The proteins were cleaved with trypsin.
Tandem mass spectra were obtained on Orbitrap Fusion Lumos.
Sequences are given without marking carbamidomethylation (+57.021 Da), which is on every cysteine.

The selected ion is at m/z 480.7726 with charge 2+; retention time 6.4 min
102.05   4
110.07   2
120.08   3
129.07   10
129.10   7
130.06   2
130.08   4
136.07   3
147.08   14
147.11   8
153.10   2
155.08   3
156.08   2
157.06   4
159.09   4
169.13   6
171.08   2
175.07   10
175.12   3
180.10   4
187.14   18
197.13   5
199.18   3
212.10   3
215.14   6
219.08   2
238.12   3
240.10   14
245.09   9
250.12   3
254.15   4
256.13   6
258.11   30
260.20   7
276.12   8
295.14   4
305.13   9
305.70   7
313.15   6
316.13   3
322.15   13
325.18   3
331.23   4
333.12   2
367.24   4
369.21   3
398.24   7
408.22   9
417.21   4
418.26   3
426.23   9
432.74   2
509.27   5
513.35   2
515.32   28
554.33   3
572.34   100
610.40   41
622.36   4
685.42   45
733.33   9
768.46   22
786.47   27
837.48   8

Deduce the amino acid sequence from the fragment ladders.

Precursor m/z 480.7726, charge 2+, neutral mass 959.531 Da.

y ladder (C-terminus first), start = water + proton (19.018):
y1 147.11: +128.09 = K
y2 260.20: +113.09 = L/I
y3 331.23: +71.03 = A
y4 418.26: +87.03 = S
y5 515.32: +97.06 = P
y6 572.34: +57.02 = G
y7 685.42: +113.08 = L/I
y8 786.47: +101.05 = T
Taking the last y ion from MH+ leaves 174.07 = maybe S + S

Stepping through the b ions from the N-terminus, beginning from a proton (1.007):
b2 175.07: +174.06 = maybe S + S
b3 276.12: +101.05 = T

Reading, N- to C-terminus: [174.06]TLGPSALK (unresolved stretches are given as masses). Mass does not tell L from I, so L stands for either.

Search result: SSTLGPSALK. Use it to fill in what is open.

Gap 174.06 -> SS (174.064)
Whole peptide: calculated 959.529 Da, measured 959.531.

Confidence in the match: very strong
Peak identities: 129.10 (y1-18) | 130.08 (y1-17) | 147.08 (a2) | 147.11 (y1) | 155.08 (internal-GP) | 157.06 (b2-18) | 175.07 (b2) | 187.14 (internal-TL-28) | 197.13 (internal-TL-18) | 215.14 (internal-TL) | 238.12 (internal-PSA-18) | 256.13 (internal-PSA) | 258.11 (b3-18) | 260.20 (y2) | 276.12 (b3) | 313.15 (internal-GPSA) | 331.23 (y3) | 369.21 (internal-TLGP) | 418.26 (y4) | 515.32 (y5) | 554.33 (y6-18) | 572.34 (y6) | 685.42 (y7) | 768.46 (y8-18) | 786.47 (y8)